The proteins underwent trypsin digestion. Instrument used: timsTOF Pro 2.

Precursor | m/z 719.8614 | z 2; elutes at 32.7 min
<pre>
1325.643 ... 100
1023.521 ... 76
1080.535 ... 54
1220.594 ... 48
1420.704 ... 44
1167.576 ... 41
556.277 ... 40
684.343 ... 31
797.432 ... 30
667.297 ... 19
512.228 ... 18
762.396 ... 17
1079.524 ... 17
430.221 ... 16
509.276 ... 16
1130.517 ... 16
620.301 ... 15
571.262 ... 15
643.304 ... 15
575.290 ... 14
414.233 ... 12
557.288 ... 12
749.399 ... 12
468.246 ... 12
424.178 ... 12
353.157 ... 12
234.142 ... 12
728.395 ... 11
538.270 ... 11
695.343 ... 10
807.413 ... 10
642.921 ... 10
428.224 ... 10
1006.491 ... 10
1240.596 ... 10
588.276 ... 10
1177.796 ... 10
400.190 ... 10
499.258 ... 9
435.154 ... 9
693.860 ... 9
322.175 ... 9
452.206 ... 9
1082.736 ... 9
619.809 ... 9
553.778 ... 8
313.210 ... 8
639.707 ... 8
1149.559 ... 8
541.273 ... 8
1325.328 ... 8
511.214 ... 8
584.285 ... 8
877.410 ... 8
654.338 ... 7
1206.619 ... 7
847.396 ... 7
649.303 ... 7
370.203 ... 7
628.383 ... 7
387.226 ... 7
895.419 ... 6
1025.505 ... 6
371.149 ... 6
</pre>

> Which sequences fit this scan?
ISASGPELQGAGHSK
Certainty: 0.99

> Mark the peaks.
y2 (234.14), internal AGHS (353.16), y4 (428.22), internal PELQ (468.25), y5 (499.26), y6-H2O (538.27), y6 (556.28), y12-H2O²⁺ (575.29), y12²⁺ (584.29), y13²⁺ (619.81), y7 (684.34), y8 (797.43), y10-NH3 (1006.49), y10 (1023.52), y11 (1080.54), y12-H2O (1149.56), y12 (1167.58), y13-H2O (1220.59), y14 (1325.64)

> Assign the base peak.
You are looking at y14 at m/z 1325.643, which corresponds to the last 14 residues (SASGPELQGAGHSK), charge 1+.

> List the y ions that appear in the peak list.
y2, y4, y5, y6, y7, y8, y10, y11, y12, y13 and y14.

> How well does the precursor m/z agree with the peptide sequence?
Referenced to the computed m/z of 719.8679, the error is -9.0 ppm.